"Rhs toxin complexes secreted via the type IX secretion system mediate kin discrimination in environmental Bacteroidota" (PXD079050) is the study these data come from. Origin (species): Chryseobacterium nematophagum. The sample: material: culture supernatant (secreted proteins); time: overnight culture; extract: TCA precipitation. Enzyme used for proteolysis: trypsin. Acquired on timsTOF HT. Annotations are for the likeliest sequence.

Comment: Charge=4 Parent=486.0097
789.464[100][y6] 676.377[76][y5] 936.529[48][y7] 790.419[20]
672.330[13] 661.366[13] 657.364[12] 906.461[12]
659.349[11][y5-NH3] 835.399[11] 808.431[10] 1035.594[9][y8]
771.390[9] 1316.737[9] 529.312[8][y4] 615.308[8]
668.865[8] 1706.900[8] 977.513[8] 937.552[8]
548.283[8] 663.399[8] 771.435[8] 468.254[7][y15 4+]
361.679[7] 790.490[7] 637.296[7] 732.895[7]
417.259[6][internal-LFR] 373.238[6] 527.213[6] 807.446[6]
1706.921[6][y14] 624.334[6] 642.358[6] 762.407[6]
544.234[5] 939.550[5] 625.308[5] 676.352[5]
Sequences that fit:
* AYKDKDGQVFLFRPEK: 90%
Modified residues: none
Chemical formula: C90H137N23O25
Monoisotopic mass: 1940.0156 Da
Precursor error: -3.0 ppm
Matched intensity: 52%
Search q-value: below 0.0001
Precursor neutral mass: 1940.010 Da
Stretches of unproven order: K3-Q8, R13-K16